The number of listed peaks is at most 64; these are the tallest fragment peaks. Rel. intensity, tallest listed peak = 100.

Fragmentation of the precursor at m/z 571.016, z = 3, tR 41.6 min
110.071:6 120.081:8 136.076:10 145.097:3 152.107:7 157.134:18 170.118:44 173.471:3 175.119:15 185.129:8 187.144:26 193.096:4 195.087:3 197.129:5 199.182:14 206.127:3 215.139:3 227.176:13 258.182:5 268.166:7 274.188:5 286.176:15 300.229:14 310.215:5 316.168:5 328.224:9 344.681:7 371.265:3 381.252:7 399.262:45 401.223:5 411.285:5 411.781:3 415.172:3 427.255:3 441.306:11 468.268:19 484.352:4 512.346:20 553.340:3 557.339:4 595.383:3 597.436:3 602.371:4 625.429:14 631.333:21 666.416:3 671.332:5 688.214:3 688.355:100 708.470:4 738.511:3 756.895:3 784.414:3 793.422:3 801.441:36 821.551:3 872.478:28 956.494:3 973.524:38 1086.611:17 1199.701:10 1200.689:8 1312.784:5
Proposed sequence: IAK(hib)LLLTAIGYGHVR (very likely)
PTMs: hydroxyisobutyrylation on K3
Monoisotopic mass: 1710.0192 Da
Cleavages seen: 13 of 14
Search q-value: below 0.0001
Source protein: Ubiquitin carboxyl-terminal hydrolase 9X (Usp9x, P70398)
Protein positions: 1154-1168
Protein's organism: Mus musculus
Labelled peaks: immonium H = 110.071, immonium Y = 136.076, a(2) = 157.134, y(1) = 175.119, b(2) = 185.129, internal-LT-CO = 187.144, internal-GH = 195.087, internal-LT-H2O = 197.129, internal-LL-CO = 199.182, y(3)^2+ = 206.127, internal-LT = 215.139, internal-LL = 227.176, internal-AK(hib)-CO = 258.182, y(2) = 274.188, internal-AK(hib) = 286.176, internal-K(hib)L-CO = 300.229, y(5)^2+ = 316.168, internal-K(hib)L = 328.224, y(6)^2+ = 344.681, a(3) = 371.265, b(3)-H2O = 381.252, b(3) = 399.262, y(7)^2+ = 401.223, b(7)-H2O^2+ = 411.285, internal-GYGH = 415.172, internal-K(hib)LL = 441.306, y(4) = 468.268, a(4) = 484.352, b(4) = 512.346, a(5) = 597.436, b(5) = 625.429, y(5) = 631.333, y(6)-NH3 = 671.332, y(6) = 688.355, b(6) = 738.511, y(7)-NH3 = 784.414, y(7) = 801.441, b(7)-H2O = 821.551, y(8) = 872.478, y(9)-NH3 = 956.494, y(9) = 973.524, y(10) = 1086.611, y(11) = 1199.701, y(12) = 1312.784

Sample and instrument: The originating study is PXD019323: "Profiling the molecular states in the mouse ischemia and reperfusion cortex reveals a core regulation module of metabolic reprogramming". Sample origin: Mus musculus. The enzyme used for digestion was trypsin. Spectra were acquired by HCD fragmentation; the instrument was Q Exactive Plus.